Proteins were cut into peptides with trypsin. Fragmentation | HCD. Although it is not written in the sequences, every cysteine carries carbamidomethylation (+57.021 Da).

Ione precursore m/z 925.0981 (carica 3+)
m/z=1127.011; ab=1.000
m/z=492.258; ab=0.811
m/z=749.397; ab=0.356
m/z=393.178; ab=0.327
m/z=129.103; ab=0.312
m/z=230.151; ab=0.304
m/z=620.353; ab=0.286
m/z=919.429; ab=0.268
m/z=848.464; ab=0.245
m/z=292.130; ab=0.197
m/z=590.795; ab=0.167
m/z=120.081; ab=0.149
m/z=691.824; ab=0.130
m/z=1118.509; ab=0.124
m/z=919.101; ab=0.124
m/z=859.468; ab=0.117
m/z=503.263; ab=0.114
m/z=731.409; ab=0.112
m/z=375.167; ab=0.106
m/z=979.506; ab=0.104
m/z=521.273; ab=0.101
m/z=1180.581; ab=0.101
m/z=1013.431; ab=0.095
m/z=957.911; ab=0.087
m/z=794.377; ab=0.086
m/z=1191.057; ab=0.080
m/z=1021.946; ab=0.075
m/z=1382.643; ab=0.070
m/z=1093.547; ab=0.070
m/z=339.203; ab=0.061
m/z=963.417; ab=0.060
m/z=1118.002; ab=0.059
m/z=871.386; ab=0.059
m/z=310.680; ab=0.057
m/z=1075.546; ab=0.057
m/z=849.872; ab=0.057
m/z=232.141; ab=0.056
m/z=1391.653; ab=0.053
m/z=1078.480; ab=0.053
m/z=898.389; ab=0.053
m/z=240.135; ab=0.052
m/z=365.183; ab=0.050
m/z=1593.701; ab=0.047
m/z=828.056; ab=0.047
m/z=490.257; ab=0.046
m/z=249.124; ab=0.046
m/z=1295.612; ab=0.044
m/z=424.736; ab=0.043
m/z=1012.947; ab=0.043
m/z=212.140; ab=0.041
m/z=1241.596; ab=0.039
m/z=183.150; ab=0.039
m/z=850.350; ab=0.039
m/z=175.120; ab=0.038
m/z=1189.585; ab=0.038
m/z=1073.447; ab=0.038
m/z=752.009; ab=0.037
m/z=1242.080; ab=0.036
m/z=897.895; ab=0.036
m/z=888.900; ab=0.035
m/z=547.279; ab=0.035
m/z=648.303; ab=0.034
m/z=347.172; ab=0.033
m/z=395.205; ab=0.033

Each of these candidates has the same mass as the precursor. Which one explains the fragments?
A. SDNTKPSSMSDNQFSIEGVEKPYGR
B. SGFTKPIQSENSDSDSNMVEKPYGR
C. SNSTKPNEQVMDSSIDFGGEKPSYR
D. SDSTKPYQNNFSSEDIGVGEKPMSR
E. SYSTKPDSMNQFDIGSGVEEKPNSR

SGFTKPIQSENSDSDSNMVEKPYGR, labeled B. Matching b and y ions: 11 for A, 37 for B, 2 for C, 3 for D and 1 for E.

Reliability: 99%
Labelled peaks:
175.120  y1
232.141  y2
395.205  y3
492.258  y4
620.353  y5
310.680  y5 2+
749.397  y6
848.464  y7
424.736  y7 2+
979.506  y8
490.257  y8 2+
1093.547  y9
547.279  y9 2+
1180.581  y10
590.795  y10 2+
1295.612  y11
648.303  y11 2+
1382.643  y12
691.824  y12 2+
849.872  y15 2+
957.911  y17 2+
1021.946  y18 2+
1078.480  y19 2+
1127.011  y20 2+
1191.057  y21 2+
828.056  y22 3+
292.130  b3
393.178  b4
521.273  b5
731.409  b7
859.468  b8
1075.546  b10
1189.585  b11
1391.653  b13
1593.701  b15
897.895  b17 2+
963.417  b18 2+
1012.947  b19 2+
1013.431  y18-NH3 2+
1118.002  y20-H2O 2+
375.167  b4-H2O
503.263  b5-H2O
365.183  a4
919.101  p-H2O 3+
919.429  p-NH3 3+
212.140  internal TK-H2O
230.151  internal TK
249.124  internal FT
339.203  internal PIQ
120.081  imm. F
898.389  b17 2+ iso1
1118.509  y20-H2O 2+ iso1